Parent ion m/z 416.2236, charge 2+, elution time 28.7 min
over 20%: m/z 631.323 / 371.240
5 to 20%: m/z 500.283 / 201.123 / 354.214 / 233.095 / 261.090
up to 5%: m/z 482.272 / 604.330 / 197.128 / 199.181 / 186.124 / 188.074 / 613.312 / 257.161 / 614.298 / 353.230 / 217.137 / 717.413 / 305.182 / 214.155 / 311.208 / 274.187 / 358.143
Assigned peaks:
197.128	internal PV
201.123	b2
233.095	internal ME-CO
257.161	y2-NH3
261.090	internal ME
274.187	y2
353.230	y3-H2O
354.214	y3-NH3
358.143	internal MEP
371.240	y3
482.272	y4-H2O
500.283	y4
613.312	y5-H2O
614.298	y5-NH3
631.323	y5
Top candidate: SIMEPVR - secure
Theoretical neutral mass: 830.4320 Da; Precursor mass error: +0.7 ppm; Backbone bonds with an ion: 4 of 6; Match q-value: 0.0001; Protein match: NADH:ubiquinone reductase (non-electrogenic) (CTHT_0027180, G0S6X2); Protein positions: 168-174; Protein's organism: Chaetomium thermophilum; Measured neutral mass: 830.433 Da; Order taken from the database: S1-I2, V6-R7

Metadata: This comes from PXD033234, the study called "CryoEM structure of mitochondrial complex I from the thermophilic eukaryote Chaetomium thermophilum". The sample was taken from Thermochaetoides thermophila. Conditions of this sample: material: purified mitochondrial complex I. The enzyme used for digestion was trypsin. The measurements used Orbitrap Fusion Lumos as the mass spectrometer and HCD for fragmentation.